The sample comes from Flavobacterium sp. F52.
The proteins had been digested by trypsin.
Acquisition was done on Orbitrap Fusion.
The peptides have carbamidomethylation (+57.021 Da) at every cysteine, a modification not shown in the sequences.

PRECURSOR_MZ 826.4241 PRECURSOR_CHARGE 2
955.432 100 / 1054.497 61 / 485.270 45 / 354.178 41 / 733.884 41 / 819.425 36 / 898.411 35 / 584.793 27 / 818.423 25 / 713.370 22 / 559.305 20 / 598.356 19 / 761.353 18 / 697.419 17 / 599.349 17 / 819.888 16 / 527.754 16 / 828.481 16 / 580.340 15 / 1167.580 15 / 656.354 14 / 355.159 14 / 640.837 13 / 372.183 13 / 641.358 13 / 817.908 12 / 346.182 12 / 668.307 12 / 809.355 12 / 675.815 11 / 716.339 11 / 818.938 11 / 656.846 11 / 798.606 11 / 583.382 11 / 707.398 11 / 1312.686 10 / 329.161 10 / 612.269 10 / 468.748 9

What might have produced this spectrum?
NASVLIVGHSDNVGNR
Certainty: firm

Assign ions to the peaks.
329.161 [y3-NH3]; 346.182 [y3]; 354.178 [b4-H2O]; 355.159 [b4-NH3]; 372.183 [b4]; 485.270 [b5]; 527.754 [y10^2]; 580.340 [b6-H2O]; 598.356 [b6]; 640.837 [y12^2]; 697.419 [b7]; 733.884 [y14^2]; 761.353 [y7]; 817.908 [precursor-NH3^2]; 898.411 [y8]; 955.432 [y9]; 1054.497 [y10]; 1167.580 [y11]

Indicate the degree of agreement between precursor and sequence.
The error is -6.1 ppm relative to the theoretical m/z of 826.4292.

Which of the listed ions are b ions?
b4, b5, b6 and b7.